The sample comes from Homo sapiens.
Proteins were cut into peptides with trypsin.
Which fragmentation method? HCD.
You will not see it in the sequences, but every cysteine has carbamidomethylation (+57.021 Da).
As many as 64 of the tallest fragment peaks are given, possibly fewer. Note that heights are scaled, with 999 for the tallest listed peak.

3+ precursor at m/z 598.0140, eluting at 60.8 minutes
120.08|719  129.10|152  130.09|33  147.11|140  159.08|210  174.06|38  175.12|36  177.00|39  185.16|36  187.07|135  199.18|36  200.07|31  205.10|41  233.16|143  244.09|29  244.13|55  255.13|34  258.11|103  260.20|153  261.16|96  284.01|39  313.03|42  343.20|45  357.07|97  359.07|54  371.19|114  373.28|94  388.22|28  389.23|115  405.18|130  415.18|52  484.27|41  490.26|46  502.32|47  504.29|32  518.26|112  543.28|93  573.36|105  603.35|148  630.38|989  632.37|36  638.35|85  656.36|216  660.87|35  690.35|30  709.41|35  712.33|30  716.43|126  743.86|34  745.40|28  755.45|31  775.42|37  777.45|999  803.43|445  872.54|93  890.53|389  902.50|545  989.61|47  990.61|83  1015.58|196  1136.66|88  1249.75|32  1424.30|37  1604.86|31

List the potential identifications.
1) N(+0.98)AIDKLFVLFGAEILK (secure)

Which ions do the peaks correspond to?
147.11 = y1, 260.20 = y2, 373.28 = y3, 502.32 = y4, 573.36 = y5, 630.38 = y6, 777.45 = y7, 389.23 = y7^2+, 890.53 = y8, 989.61 = y9, 1136.66 = y10, 1249.75 = y11, 187.07 = b2, 415.18 = b4, 543.28 = b5, 656.36 = b6, 803.43 = b7, 902.50 = b8, 1015.58 = b9, 129.10 = y1-H2O, 130.09 = y1-NH3, 638.35 = b6-H2O, 159.08 = a2, 205.10 = FG internal, 233.16 = LF-CO internal, 244.13 = DK internal, 258.11 = GAE internal, 261.16 = LF internal, 371.19 = GAEI internal, 405.18 = FGAE internal, 120.08 = imm F

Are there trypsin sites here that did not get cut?
The peptide has 1, after K5.

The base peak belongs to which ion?
m/z 777.45: y7, the last 7 residues (FGAEILK), charge 1+.

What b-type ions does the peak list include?
b2, b4, b5, b6, b7, b8 and b9.